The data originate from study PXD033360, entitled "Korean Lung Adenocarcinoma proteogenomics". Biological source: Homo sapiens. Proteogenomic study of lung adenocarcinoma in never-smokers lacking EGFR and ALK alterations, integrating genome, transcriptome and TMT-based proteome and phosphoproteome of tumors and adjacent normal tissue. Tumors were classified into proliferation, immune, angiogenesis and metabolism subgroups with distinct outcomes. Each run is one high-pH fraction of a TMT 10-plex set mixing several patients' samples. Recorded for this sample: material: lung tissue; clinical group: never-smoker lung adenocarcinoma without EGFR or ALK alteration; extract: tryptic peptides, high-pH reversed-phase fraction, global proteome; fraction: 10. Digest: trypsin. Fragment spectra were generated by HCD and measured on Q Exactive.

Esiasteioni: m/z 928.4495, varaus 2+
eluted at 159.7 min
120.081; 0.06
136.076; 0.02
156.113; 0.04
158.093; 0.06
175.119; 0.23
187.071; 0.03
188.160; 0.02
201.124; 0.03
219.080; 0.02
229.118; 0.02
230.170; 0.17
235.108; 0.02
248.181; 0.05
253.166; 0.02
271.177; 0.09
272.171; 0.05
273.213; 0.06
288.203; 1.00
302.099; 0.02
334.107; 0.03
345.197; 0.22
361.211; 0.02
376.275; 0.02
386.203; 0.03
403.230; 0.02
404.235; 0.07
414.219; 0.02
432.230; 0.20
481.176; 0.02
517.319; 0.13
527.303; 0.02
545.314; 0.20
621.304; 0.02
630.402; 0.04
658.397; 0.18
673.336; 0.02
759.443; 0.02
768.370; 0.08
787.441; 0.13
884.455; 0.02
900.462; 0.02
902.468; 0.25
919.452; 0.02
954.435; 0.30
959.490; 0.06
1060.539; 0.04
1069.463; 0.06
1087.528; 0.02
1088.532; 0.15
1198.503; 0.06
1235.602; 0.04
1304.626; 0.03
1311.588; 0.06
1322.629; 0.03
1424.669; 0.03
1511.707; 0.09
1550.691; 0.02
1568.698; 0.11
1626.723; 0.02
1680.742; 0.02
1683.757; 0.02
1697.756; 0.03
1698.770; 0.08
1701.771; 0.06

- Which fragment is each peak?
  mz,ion
120.081,F immonium
158.093,y1-17
175.119,y1
187.071,internal GE
201.124,internal SL
219.080,internal SM
229.118,internal DL
230.170,tag ion
235.108,internal FS
271.177,y2-17
288.203,y2
302.099,internal Q(+0.98)DG
334.107,internal SMD
345.197,b1
386.203,y3-17
403.230,y3
404.235,a2
414.219,b2-18
432.230,b2
481.176,internal FSMD
517.319,a3
527.303,b3-18
545.314,b3
621.304,y5
630.402,a4
658.397,b4
759.443,a5
768.370,y6
787.441,b5
884.455,b6-18
902.468,b6
919.452,p-18^2
954.435,y8
959.490,b7
1060.539,a8
1069.463,y9
1088.532,b8
1198.503,y10
1235.602,b9
1304.626,b10-18
1311.588,y11
1322.629,b10
1424.669,y12
1511.707,y13
1550.691,b12-18
1568.698,b12

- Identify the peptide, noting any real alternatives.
  (+229.16)-DSLLQ(+0.98)DGEFSMDLR (0.99)

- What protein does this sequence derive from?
  Profilin-1 (PFN1, P07737), residues 76 to 89.